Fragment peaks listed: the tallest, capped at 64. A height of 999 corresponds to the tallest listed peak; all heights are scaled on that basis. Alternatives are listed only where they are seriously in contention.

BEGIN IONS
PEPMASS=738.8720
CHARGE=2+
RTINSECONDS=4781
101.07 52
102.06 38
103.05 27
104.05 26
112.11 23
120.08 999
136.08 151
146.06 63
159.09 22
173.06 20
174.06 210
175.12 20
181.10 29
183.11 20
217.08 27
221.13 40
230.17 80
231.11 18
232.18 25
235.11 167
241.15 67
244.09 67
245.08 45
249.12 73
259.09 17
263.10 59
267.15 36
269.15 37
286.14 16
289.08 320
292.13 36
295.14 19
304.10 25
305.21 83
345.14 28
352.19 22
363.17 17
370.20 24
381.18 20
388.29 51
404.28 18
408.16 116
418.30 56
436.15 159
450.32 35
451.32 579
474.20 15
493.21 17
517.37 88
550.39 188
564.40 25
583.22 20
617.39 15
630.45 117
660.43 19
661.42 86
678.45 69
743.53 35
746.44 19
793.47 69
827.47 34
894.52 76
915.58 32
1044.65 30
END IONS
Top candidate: (+42.01)-MDFFTDQVK(+304.21) (0.99)
Calculated mass: 1475.7291 Da; Precursor mass error: +0.2 ppm; Backbone bonds with an ion: 8 of 8; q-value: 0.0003; Precursor neutral mass: 1475.729 Da
Annotated peaks:
| m/z | ion |
|---|---|
| 120.08 | immonium F |
| 451.32 | y1 |
| 289.08 | b2 |
| 174.06 | b1 |
| 550.39 | y2 |
| 235.11 | int DF-CO |
| 436.15 | b3 |
| 408.16 | a3 |
| 661.42 | y3-NH3 |
| 305.21 | cleaved tag |
| 894.52 | y5 |
| 249.12 | int FT |
| 793.47 | y4 |
| 678.45 | y3 |
| 244.09 | int DQ |
| 146.06 | a1 |
| 263.10 | int DF |
| 101.07 | immonium Q |
| 221.13 | int FT-CO |
| 267.15 | int FF-CO |
| 345.14 | int TDQ |
| 217.08 | int TD |
| 104.05 | immonium M |
| 583.22 | b4 |
| 660.43 | y3-H2O |
| 295.14 | int FF |
| 231.11 | int FT-H2O |

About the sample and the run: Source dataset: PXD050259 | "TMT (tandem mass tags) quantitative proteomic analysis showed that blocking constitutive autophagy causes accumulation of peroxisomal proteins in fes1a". Sample organism: Arabidopsis thaliana. Digested with trypsin. Spectra were recorded on Q Exactive HF using HCD fragmentation.